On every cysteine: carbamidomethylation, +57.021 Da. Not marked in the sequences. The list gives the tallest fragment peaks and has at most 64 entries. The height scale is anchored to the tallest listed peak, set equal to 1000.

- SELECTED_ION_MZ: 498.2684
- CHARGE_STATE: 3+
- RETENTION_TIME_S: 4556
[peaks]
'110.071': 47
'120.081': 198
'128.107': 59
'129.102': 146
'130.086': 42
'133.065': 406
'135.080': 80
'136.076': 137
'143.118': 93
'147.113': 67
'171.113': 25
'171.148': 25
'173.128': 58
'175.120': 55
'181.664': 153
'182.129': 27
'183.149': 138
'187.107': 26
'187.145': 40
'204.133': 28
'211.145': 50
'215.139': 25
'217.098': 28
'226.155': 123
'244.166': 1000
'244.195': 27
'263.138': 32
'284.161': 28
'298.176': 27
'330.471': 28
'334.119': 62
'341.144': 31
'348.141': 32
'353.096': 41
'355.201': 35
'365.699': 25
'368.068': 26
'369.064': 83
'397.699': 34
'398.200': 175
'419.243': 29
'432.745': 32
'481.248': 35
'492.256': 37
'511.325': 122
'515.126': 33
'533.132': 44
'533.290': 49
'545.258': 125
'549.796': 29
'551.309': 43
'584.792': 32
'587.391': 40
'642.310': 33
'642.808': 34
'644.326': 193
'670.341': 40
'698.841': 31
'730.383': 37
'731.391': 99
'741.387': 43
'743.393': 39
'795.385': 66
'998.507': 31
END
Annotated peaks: y2 (244.166), y6 (644.326), y1-18 (129.102), Y immonium (136.076), y5 (545.258), y2-18 (226.155), a2 (143.118), y1 (147.113), y1-17 (130.086), y7 (743.393), b4-18 (355.201), y3(2+) (187.107), b2 (171.113)
Best match: AVTTLTYVVGDEPK
P(correct): 99%
Modified residues: none | Chemical formula: C67H109N15O23 | Theoretical neutral mass: 1491.7821 Da | Precursor mass error: +0.9 ppm | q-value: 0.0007 | Protein match: Conserved protein (Rv0466, O53751) | Organism: Mycobacterium tuberculosis | Residues whose order the peaks leave open: A1-V2, T3-Y7, G10-D11

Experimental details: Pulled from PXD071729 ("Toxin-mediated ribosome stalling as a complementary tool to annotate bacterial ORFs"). The material is from Mycobacterium tuberculosis H37Rv. Peptides were produced with trypsin as the protease. Source instrument: Orbitrap Eclipse.